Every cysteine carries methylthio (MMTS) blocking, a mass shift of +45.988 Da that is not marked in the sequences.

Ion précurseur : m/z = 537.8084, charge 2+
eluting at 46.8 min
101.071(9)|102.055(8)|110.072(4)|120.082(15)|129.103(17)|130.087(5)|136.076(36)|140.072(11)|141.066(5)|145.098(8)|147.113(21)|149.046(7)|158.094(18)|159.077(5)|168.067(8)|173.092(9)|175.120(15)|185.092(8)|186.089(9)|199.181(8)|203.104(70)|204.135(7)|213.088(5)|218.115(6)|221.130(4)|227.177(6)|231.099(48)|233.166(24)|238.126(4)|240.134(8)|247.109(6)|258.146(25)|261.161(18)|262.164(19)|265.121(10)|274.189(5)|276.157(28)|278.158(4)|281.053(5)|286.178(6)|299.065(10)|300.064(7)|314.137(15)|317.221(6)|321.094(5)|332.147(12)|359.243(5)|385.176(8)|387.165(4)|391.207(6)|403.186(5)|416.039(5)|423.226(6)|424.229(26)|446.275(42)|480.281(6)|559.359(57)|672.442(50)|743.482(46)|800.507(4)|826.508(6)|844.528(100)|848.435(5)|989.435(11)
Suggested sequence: TETALLSLAR [probable]
Modified residues: none
Chemical formula: C46H83N13O16
Calculated monoisotopic mass: 1073.6081 Da
Precursor mass error: -5.4 ppm
Explained intensity: 55%
Bonds covered: 7 of 9
From protein: Calcium-transporting ATPase 2 (PMC1, P38929)
Position in protein: 574-583
Observed mass: 1073.602 Da
Explained peaks: {"175.120": "y1", "359.243": "y3", "446.275": "y4", "559.359": "y5", "672.442": "y6", "743.482": "y7", "844.528": "y8", "231.099": "b2", "332.147": "b3", "403.186": "b4", "158.094": "y1-NH3", "213.088": "b2-H2O", "314.137": "b3-H2O", "385.176": "b4-H2O", "203.104": "a2", "145.098": "internal TA-CO", "173.092": "internal TA", "199.181": "internal LL-CO", "227.177": "internal LL", "286.178": "internal TAL", "102.055": "imm E"}

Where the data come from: In terms of species, the sample is from Saccharomyces cerevisiae. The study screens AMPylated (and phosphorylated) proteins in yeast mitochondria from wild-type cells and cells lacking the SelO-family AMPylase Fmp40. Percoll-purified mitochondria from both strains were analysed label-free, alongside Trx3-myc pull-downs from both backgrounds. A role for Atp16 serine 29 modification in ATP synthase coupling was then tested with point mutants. Percoll-gradient purified mitochondria from YPGlyA-grown cells, guanidine lysis, acetone precipitation, tryptic digestion; Evosep One with Orbitrap Exploris 480, DDA positive mode; searches include phosphoadenosine (HKSTY) and phosphorylation variable modifications. The sample: material: mitochondria; method: Orbitrap Exploris 480, DDA positive mode. The sample was digested using trypsin.